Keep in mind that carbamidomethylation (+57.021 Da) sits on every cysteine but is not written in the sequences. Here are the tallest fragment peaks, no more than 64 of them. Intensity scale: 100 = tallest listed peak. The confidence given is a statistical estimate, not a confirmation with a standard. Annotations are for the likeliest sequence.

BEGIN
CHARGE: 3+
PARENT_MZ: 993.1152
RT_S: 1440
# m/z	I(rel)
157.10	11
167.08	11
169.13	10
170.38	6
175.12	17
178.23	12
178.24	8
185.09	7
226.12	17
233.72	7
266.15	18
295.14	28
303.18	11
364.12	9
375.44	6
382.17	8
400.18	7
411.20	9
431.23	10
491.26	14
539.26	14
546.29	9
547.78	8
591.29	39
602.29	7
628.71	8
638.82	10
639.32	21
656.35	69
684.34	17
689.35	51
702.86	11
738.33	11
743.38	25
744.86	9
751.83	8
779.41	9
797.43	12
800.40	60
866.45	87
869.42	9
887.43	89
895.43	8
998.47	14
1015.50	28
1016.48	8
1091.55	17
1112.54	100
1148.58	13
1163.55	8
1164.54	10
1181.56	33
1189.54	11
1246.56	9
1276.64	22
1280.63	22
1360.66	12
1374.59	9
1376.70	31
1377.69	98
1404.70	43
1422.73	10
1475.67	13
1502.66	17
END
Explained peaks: 175.12 y1, 303.18 y2, 431.23 y3, 656.35 y5, 743.38 y6, 800.40 y7, 887.43 y8, 1015.50 y9, 1112.54 y10, 1475.67 y13, 738.33 y13²⁺, 185.09 b2, 400.18 b4, 684.34 b6, 797.43 b7, 1189.54 b10, 1246.56 b11, 1502.66 b13, 751.83 b13²⁺, 639.32 y5-NH3, 869.42 y8-H2O, 998.47 y9-NH3, 547.78 y10-H2O²⁺, 1181.56 y11-H3PO4, 591.29 y11-H3PO4²⁺, 1280.63 y12-H3PO4, 1377.69 y13-H3PO4, 689.35 y13-H3PO4²⁺, 167.08 b2-H2O, 382.17 b4-H2O, 779.41 b7-H2O, 866.45 b8-H3PO4, 1091.55 b10-H3PO4, 546.29 b10-H3PO4²⁺, 1148.58 b11-H3PO4, 1276.64 b12-H3PO4, 638.82 b12-H3PO4²⁺, 1404.70 b13-H3PO4, 702.86 b13-H3PO4²⁺, 157.10 a2, 226.12 int PQ, 364.12 int PVS[+79.9663], 411.20 int PQGQ, 539.26 int PQGQQ
Putative IDs:
1. SPSQQRLS[+79.9663]PQGQQPVS[+79.9663]PQSGSPQQQR: confident
Chemical formula: C115H191N41O48P2; Calculated monoisotopic mass: 2976.3240 Da; Mass error: -0.1 ppm; Matched intensity: 83%; Backbone bonds with an ion: 16 of 25; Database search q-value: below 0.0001; Measured neutral mass: 2976.324 Da; Order not fixed by the main ion series: S1-P2, S3-Q4, Q5-R6, S8-Q10, P14-S16, P22-Q23

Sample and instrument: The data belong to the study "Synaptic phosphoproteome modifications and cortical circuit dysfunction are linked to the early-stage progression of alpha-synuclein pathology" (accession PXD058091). Species of origin: Mus musculus. Experimental condition: strain: C57; material: sensorimotor cortex homogenate; treatment: alpha-synuclein preformed fibrils; time: 3 months post-injection; extract: phosphopeptide enrichment (PolyMAC). The digesting enzyme was trypsin. How were the spectra acquired? On Orbitrap Fusion Lumos, using HCD.